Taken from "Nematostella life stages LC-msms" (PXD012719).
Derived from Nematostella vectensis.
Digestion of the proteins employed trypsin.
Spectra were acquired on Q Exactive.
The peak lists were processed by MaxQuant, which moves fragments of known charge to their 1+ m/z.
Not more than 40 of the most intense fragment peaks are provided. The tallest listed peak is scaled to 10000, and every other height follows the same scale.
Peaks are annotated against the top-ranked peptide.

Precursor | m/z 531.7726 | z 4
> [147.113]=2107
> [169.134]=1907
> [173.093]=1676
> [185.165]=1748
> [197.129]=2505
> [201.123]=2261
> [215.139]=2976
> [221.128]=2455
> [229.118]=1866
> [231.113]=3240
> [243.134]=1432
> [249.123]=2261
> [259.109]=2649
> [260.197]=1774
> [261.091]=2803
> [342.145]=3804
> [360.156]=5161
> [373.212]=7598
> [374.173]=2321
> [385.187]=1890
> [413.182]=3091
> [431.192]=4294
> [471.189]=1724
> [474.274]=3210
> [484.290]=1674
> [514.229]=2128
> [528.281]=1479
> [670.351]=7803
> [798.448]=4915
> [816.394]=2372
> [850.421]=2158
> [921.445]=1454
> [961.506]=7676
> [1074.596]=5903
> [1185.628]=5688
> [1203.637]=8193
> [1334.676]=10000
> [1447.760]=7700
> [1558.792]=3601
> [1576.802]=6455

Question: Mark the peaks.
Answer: 147.113 [y1]; 173.093 [int(TA)]; 201.123 [int(VE-28)]; 215.139 [int(EL-28)]; 229.118 [int(VE)]; 243.134 [int(EL)]; 249.123 [a2]; 259.109 [b2-18]; 260.197 [y2]; 261.091 [int(ME)]; 360.156 [b3-18]; 374.173 [int(ELM)]; 431.192 [b4-18]; 484.290 [y4]; 670.351 [y6]; 798.448 [y7]; 921.445 [b8]; 961.506 [y8]; 1074.596 [y9]; 1185.628 [y10-18]; 1203.637 [y10]; 1334.676 [y11]; 1447.760 [y12]; 1558.792 [y13-18]; 1576.802 [y13]

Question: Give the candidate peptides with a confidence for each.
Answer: EFTAVELMELYKGESHLK (confident)

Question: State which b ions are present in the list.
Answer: b8.

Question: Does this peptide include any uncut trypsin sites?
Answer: 1 found, after K12.